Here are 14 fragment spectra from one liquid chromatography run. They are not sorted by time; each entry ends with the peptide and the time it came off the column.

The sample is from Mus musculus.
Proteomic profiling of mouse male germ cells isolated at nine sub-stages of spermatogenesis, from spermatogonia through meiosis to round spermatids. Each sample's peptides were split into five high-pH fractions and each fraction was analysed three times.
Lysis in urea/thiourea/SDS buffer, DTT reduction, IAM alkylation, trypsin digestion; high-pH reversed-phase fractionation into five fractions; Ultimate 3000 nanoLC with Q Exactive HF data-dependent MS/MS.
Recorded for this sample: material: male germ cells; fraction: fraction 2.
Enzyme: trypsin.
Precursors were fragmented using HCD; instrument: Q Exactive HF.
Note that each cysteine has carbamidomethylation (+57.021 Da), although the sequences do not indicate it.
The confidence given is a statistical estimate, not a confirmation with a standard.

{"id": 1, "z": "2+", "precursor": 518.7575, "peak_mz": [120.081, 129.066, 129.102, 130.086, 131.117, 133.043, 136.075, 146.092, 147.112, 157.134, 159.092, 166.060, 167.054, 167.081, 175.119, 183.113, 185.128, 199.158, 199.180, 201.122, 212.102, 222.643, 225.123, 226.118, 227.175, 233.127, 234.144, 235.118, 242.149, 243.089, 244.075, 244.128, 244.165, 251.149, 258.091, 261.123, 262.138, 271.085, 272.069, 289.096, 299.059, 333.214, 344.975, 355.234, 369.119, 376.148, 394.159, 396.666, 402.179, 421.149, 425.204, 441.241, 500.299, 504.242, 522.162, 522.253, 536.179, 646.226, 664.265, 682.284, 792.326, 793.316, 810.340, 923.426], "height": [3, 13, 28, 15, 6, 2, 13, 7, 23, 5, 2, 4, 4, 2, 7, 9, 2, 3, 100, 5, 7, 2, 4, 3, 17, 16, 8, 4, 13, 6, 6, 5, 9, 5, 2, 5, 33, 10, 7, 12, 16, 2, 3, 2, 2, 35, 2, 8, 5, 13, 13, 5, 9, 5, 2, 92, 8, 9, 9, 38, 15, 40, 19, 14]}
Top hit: LLQCPYDK
Probability correct: 0.99
Runners-up: none
Annotation:
147.112 → y1
262.138 → y2
425.204 → y3
522.253 → y4
682.284 → y5
810.340 → y6
923.426 → y7
227.175 → b2
355.234 → b3
129.102 → y1-H2O
130.086 → y1-NH3
244.128 → y2-H2O
504.242 → y4-H2O
792.326 → y6-H2O
793.316 → y6-NH3
396.666 → y6-H2O²⁺
199.180 → a2
233.127 → int PY-CO
242.149 → int LQ
258.091 → int CP
261.123 → int PY
289.096 → int QC
376.148 → int PYD
402.179 → int LQC
421.149 → int CPY
536.179 → int CPYD
133.043 → imm C(cam)
136.075 → imm Y
tR = 30.8 min

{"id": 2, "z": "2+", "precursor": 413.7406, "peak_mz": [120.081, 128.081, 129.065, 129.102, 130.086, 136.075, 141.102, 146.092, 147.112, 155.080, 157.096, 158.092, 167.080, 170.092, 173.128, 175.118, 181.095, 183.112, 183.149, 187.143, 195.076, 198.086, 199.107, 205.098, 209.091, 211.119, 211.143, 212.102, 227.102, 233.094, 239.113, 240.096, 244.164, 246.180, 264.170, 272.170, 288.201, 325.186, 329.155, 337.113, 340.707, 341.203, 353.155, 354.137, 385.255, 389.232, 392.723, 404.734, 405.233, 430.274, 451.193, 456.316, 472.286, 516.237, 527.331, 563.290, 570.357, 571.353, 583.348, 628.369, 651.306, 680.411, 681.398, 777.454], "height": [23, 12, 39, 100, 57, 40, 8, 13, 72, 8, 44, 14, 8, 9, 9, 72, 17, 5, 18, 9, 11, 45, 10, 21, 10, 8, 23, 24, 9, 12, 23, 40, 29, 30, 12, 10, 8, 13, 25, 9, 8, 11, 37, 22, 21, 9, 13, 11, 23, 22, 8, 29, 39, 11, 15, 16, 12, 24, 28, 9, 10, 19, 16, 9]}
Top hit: QQNPLVK
Probability correct: 0.95
Runners-up: none
Annotation:
147.112 → y1
246.180 → y2
456.316 → y4
570.357 → y5
129.102 → y1-H2O
130.086 → y1-NH3
681.398 → y6-NH3
341.203 → y6-NH3²⁺
239.113 → b2-H2O
240.096 → b2-NH3
353.155 → b3-H2O
354.137 → b3-NH3
451.193 → b4-NH3
563.290 → b5-H2O
404.734 → precursor-H2O²⁺
405.233 → precursor-NH3²⁺
325.186 → int NPL
tR = 21.0 min

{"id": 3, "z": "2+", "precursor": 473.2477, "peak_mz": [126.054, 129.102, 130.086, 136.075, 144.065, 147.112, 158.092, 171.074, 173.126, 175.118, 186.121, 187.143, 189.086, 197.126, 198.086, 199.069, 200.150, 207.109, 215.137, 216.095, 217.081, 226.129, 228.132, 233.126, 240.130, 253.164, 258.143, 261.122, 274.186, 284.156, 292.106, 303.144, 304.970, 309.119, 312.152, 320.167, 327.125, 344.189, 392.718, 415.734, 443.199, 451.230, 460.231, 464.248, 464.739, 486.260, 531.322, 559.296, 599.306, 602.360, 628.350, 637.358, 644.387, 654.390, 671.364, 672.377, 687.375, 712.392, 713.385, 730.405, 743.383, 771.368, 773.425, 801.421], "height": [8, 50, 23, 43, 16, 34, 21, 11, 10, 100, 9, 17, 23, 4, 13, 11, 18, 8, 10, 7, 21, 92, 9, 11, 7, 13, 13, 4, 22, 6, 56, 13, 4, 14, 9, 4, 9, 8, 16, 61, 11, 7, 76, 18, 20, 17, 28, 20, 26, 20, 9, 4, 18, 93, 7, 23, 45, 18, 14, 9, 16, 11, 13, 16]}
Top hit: DTLRPGMR
Probability correct: 0.85
Runners-up: none
Annotation:
175.118 → y1
460.231 → y4
415.734 → y7²⁺
217.081 → b2
486.260 → b4
771.368 → b7
158.092 → y1-NH3
443.199 → y4-NH3
599.306 → y5-NH3
712.392 → y6-NH3
199.069 → b2-H2O
312.152 → b3-H2O
189.086 → a2
743.383 → a7
464.739 → precursor-NH3²⁺
tR = 19.8 min

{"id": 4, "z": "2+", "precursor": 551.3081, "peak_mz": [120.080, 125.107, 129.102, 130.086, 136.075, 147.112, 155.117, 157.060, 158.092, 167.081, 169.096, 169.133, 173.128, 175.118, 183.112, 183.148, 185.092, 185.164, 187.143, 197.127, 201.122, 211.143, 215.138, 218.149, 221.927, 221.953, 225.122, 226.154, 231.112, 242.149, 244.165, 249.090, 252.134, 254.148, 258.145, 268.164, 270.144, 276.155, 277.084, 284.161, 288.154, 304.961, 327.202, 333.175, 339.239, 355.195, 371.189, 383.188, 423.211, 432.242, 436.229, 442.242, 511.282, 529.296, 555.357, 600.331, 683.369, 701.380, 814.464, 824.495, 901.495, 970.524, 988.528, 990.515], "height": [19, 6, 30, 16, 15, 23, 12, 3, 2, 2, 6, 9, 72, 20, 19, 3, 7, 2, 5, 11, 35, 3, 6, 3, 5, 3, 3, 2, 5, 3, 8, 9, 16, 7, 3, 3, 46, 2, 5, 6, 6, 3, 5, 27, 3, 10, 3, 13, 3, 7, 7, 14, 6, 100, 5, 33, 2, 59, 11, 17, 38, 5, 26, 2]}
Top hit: LSSLTAPVGEK
Probability correct: 0.99
Runners-up: none
Annotation:
147.112 → y1
276.155 → y2
333.175 → y3
432.242 → y4
529.296 → y5
600.331 → y6
701.380 → y7
814.464 → y8
901.495 → y9
988.528 → y10
201.122 → b2
288.154 → b3
129.102 → y1-H2O
130.086 → y1-NH3
258.145 → y2-H2O
511.282 → y5-H2O
683.369 → y7-H2O
442.242 → y9-H2O²⁺
970.524 → y10-H2O
183.112 → b2-H2O
270.144 → b3-H2O
173.128 → a2
169.096 → int AP
169.133 → int PV-CO
187.143 → int LT-CO
197.127 → int PV
215.138 → int LT
254.148 → int PVG
268.164 → int APV
383.188 → int PVGE
tR = 35.6 min

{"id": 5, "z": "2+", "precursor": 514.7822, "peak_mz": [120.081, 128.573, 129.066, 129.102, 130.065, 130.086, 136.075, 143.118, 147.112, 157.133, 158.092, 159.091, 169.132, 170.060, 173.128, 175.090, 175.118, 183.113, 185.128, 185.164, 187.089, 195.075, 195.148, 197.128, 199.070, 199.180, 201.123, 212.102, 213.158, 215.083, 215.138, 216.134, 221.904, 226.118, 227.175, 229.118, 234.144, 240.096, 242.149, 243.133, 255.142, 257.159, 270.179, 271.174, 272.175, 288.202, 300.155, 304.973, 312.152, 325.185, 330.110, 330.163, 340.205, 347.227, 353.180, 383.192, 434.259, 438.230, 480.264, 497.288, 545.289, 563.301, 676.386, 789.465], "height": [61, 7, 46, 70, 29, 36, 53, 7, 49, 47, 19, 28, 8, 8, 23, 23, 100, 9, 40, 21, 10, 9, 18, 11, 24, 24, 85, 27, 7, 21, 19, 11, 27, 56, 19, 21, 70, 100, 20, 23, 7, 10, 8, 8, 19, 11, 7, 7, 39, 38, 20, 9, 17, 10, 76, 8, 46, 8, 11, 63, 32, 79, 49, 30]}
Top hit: [Gln->pyro-Glu]-QQLLESLSK
Probability correct: 0.99
Runners-up: none
Annotation:
147.112 → y1
234.144 → y2
347.227 → y3
434.259 → y4
563.301 → y5
676.386 → y6
789.465 → y7
240.096 → b2
353.180 → b3
129.102 → y1-H2O
130.086 → y1-NH3
216.134 → y2-H2O
545.289 → y5-H2O
212.102 → a2
325.185 → a3
312.152 → int LES-H2O
330.163 → int LES
tR = 69.3 min

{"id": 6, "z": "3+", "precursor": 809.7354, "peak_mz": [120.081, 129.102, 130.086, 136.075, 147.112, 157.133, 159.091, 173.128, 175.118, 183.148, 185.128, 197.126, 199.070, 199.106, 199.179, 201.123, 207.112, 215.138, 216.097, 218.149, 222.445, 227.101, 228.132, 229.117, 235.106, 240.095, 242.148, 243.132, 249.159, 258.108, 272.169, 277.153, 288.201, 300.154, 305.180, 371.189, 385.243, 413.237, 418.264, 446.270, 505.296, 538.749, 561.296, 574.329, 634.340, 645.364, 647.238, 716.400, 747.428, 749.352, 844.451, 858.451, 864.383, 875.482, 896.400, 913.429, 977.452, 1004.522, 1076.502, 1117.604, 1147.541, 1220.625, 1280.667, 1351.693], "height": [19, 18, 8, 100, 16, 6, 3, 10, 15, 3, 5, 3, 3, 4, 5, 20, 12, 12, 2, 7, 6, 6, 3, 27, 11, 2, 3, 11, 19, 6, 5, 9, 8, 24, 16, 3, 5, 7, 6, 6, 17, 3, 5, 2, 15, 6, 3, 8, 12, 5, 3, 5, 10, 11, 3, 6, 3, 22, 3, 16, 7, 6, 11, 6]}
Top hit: VEAIQSGNNYAYLEQLESLSAK
Probability correct: 0.99
Runners-up: none
Annotation:
147.112 → y1
218.149 → y2
305.180 → y3
418.264 → y4
505.296 → y5
634.340 → y6
747.428 → y7
875.482 → y8
1004.522 → y9
1117.604 → y10
1280.667 → y11
1351.693 → y12
229.117 → b2
300.154 → b3
413.237 → b4
913.429 → b9
1076.502 → b10
1147.541 → b11
129.102 → y1-H2O
130.086 → y1-NH3
858.451 → y8-NH3
896.400 → b9-NH3
201.123 → a2
385.243 → a4
157.133 → int AI-CO
185.128 → int AI
207.112 → int YA-CO
215.138 → int LE-CO
216.097 → int QS
235.106 → int YA
240.095 → int EQ-H2O
242.148 → int IQ
243.132 → int LE
249.159 → int YL-CO
258.108 → int EQ
277.153 → int YL
371.189 → int LEQ
136.075 → imm Y
tR = 77.9 min

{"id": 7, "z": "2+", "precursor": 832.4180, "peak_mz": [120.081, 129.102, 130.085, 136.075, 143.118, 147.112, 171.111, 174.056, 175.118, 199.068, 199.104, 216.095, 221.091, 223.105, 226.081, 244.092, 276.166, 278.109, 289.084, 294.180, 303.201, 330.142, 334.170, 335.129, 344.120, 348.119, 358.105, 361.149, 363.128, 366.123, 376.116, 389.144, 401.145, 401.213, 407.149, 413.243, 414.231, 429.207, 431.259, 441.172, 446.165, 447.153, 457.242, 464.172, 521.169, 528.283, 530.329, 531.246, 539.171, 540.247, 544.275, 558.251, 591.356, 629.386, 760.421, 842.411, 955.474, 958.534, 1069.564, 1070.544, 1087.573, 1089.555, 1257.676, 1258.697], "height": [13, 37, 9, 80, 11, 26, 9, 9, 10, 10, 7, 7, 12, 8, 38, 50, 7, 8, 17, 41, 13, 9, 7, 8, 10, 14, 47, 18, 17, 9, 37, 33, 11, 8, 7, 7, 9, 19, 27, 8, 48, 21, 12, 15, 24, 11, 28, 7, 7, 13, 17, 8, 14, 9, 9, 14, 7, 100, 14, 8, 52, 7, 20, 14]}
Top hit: ENYGIEPTMVVQGVK
Probability correct: 0.99
Runners-up: none
Annotation:
147.112 → y1
303.201 → y3
431.259 → y4
530.329 → y5
629.386 → y6
958.534 → y9
1087.573 → y10
1257.676 → y12
244.092 → b2
407.149 → b3
464.172 → b4
129.102 → y1-H2O
130.085 → y1-NH3
414.231 → y4-NH3
1069.564 → y10-H2O
1070.544 → y10-NH3
226.081 → b2-H2O
389.144 → b3-H2O
446.165 → b4-H2O
447.153 → b4-NH3
216.095 → a2
143.118 → int GI-CO
171.111 → int GI
199.104 → int PT
221.091 → int YG
528.283 → int PTMVV
136.075 → imm Y
tR = 62.7 min

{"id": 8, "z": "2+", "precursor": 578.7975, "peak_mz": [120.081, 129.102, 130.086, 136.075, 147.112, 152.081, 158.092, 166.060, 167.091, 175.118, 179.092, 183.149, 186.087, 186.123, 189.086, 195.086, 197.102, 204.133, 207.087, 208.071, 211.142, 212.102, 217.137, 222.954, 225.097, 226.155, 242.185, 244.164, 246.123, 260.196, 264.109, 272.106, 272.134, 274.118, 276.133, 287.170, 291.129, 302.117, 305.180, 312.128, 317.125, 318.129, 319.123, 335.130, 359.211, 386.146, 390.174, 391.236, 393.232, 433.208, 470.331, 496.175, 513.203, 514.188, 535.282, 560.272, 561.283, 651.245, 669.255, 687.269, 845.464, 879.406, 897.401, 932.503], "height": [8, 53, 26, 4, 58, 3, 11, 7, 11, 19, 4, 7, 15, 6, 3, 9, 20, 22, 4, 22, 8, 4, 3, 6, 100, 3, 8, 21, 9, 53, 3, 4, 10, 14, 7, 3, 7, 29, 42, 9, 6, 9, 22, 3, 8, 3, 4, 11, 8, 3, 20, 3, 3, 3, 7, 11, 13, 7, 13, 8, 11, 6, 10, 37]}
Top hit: SHSSNSSPIIK
Probability correct: 0.99
Runners-up: none
Annotation:
147.112 → y1
260.196 → y2
470.331 → y4
845.464 → y8
932.503 → y9
535.282 → y10²⁺
225.097 → b2
312.128 → b3
513.203 → b5
687.269 → b7
897.401 → b9
129.102 → y1-H2O
130.086 → y1-NH3
242.185 → y2-H2O
207.087 → b2-H2O
496.175 → b5-NH3
669.255 → b7-H2O
335.130 → b7-H2O²⁺
197.102 → a2
183.149 → int PI-CO
211.142 → int PI
tR = 15.4 min

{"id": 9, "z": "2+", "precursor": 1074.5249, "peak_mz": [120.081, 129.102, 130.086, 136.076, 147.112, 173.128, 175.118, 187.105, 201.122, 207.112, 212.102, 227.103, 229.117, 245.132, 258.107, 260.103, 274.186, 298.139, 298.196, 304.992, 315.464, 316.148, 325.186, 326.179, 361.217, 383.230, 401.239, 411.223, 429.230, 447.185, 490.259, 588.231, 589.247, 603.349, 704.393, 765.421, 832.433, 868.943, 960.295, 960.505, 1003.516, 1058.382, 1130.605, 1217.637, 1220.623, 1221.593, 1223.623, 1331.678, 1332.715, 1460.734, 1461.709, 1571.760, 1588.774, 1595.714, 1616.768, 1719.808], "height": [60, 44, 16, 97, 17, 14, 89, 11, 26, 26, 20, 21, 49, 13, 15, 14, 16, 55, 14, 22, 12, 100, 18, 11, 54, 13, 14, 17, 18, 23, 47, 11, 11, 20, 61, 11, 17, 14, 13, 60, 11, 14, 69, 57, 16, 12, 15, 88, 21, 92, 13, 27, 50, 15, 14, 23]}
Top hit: IDSLMQENSGLQQTLESVR
Probability correct: 0.99
Runners-up: none
Annotation:
175.118 → y1
274.186 → y2
361.217 → y3
490.259 → y4
603.349 → y5
704.393 → y6
832.433 → y7
960.505 → y8
1130.605 → y10
1217.637 → y11
1331.678 → y12
1460.734 → y13
1588.774 → y14
1719.808 → y15
229.117 → b2
316.148 → b3
429.230 → b4
1571.760 → y14-NH3
298.139 → b3-H2O
411.223 → b4-H2O
201.122 → a2
401.239 → a4
187.105 → int SV
245.132 → int LM
258.107 → int QE
260.103 → int MQ
447.185 → int DSLM
tR = 75.3 min

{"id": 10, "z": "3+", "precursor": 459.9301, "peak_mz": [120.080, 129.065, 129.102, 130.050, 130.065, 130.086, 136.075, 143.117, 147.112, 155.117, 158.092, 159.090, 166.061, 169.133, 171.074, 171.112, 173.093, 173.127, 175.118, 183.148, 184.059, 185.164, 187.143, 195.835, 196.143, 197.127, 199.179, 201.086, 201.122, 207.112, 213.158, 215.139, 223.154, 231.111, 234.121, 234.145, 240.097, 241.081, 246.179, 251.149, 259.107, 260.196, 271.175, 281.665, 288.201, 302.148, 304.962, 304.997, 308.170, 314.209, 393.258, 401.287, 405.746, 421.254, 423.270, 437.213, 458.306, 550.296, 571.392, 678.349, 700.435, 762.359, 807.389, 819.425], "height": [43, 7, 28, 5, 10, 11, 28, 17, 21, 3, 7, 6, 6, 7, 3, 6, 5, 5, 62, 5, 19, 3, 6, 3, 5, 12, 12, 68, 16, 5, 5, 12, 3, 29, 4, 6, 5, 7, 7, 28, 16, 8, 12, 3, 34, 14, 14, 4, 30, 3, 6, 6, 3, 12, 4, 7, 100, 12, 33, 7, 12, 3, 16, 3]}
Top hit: IHGLEQELGLLR
Probability correct: 0.99
Runners-up: none
Annotation:
175.118 → y1
288.201 → y2
401.287 → y3
458.306 → y4
571.392 → y5
700.435 → y6
251.149 → b2
308.170 → b3
421.254 → b4
550.296 → b5
678.349 → b6
807.389 → b7
158.092 → y1-NH3
271.175 → y2-NH3
405.746 → y7-H2O²⁺
223.154 → a2
393.258 → a4
143.117 → int GL-CO
171.112 → int GL
437.213 → int HGLE
tR = 67.5 min

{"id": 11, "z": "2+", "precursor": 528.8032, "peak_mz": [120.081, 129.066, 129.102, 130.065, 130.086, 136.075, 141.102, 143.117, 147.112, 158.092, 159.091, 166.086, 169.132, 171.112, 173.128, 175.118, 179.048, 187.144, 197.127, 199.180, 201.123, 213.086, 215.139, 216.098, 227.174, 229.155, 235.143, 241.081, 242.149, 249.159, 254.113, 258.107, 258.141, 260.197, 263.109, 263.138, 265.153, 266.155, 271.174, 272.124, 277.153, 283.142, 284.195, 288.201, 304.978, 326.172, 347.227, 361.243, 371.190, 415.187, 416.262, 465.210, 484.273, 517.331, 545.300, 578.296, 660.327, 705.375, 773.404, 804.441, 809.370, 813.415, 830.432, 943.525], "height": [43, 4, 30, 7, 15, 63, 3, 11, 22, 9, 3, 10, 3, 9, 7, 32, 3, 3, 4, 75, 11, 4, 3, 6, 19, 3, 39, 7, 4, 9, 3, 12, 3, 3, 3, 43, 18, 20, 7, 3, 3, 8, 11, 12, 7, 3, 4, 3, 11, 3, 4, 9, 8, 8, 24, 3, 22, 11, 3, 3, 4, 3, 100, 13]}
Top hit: LLGLDEQLR
Probability correct: 0.99
Runners-up: none
Annotation:
175.118 → y1
288.201 → y2
416.262 → y3
545.300 → y4
660.327 → y5
773.404 → y6
830.432 → y7
227.174 → b2
284.195 → b3
158.092 → y1-NH3
271.174 → y2-NH3
199.180 → a2
371.190 → int EQL
Probable second peptide in the scan: ILQELPSVSQETLK, charge 3, m/z 528.96; its peaks: y1 147.112, y2 260.197, y3 361.243, b4 484.273, y6 705.375, y7 804.441
tR = 60.0 min

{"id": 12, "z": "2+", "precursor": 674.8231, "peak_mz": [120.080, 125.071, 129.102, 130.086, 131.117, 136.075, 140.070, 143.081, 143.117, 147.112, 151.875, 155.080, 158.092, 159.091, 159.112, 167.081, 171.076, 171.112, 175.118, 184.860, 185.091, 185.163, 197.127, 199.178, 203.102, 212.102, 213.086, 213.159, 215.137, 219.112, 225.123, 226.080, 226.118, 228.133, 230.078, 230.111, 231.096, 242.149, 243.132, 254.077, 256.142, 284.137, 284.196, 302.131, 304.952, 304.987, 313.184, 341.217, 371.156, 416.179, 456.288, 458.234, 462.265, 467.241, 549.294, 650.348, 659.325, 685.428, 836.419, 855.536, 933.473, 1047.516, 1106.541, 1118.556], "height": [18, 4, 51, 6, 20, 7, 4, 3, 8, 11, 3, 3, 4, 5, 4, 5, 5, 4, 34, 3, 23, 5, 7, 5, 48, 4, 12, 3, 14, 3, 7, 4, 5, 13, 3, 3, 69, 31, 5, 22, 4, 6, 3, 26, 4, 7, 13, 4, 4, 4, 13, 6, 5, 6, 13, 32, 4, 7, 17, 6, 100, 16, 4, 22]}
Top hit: TEANPWTSSLSR
Probability correct: 0.99
Runners-up: none
Annotation:
175.118 → y1
462.265 → y4
549.294 → y5
650.348 → y6
836.419 → y7
933.473 → y8
467.241 → y8²⁺
1047.516 → y9
1118.556 → y10
231.096 → b2
302.131 → b3
416.179 → b4
158.092 → y1-NH3
458.234 → y8-H2O²⁺
213.086 → b2-H2O
203.102 → a2
212.102 → int NP
256.142 → int PW-CO
284.137 → int PW
159.091 → imm W
tR = 50.2 min

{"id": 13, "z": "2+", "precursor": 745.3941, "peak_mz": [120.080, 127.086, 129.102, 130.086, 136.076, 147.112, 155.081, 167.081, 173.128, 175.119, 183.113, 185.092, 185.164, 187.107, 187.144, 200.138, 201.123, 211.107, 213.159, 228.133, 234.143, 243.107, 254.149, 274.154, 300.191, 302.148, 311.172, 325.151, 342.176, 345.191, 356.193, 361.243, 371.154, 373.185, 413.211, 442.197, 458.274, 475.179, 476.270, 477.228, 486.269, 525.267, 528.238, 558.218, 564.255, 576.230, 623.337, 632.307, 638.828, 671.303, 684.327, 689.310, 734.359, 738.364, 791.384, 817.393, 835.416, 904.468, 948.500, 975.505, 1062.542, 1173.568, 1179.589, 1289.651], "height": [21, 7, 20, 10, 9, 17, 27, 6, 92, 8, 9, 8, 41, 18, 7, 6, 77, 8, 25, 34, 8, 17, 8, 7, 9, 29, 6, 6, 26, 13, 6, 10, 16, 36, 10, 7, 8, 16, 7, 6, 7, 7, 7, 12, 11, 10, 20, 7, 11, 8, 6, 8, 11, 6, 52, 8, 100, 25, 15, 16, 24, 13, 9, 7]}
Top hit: TVVQNIPDFDTIK
Probability correct: 0.99
Runners-up: none
Annotation:
147.112 → y1
361.243 → y3
476.270 → y4
623.337 → y5
738.364 → y6
835.416 → y7
948.500 → y8
1062.542 → y9
201.123 → b2
300.191 → b3
129.102 → y1-H2O
130.086 → y1-NH3
1173.568 → y10-NH3
183.113 → b2-H2O
525.267 → b5-NH3
173.128 → a2
200.138 → int VQ-CO
228.133 → int VQ
243.107 → int QN
342.176 → int VQN
356.193 → int QNI
475.179 → int PDFD
576.230 → int PDFDT
689.310 → int PDFDTI
120.080 → imm F
Probable second peptide in the scan: DVPGFAIGGLSGGESK, charge 2, m/z 745.87; its peaks: y2 234.143, y5 477.228, y9 791.384, y10 904.468, y11 975.505, y13 1179.589
tR = 66.3 min

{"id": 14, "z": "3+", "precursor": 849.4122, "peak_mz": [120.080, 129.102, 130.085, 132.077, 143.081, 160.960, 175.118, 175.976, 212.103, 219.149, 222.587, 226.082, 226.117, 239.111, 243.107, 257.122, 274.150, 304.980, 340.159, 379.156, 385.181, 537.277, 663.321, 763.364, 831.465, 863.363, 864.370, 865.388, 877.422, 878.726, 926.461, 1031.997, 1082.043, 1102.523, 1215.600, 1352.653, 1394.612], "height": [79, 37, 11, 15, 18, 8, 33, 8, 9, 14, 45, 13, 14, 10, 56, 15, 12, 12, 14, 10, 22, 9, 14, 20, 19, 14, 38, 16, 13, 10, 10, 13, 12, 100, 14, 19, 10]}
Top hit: AANQVEETLHTHLPQNPETNFR
Probability correct: 0.99
Runners-up: none
Annotation:
175.118 → y1
537.277 → y4
763.364 → y6
877.422 → y7
1102.523 → y9
1215.600 → y10
1352.653 → y11
1031.997 → y17²⁺
143.081 → b2
257.122 → b3
385.181 → b4
239.111 → b3-H2O
212.103 → int NP
226.117 → int PQ
243.107 → int NQ
340.159 → int PQN
120.080 → imm F
tR = 57.0 min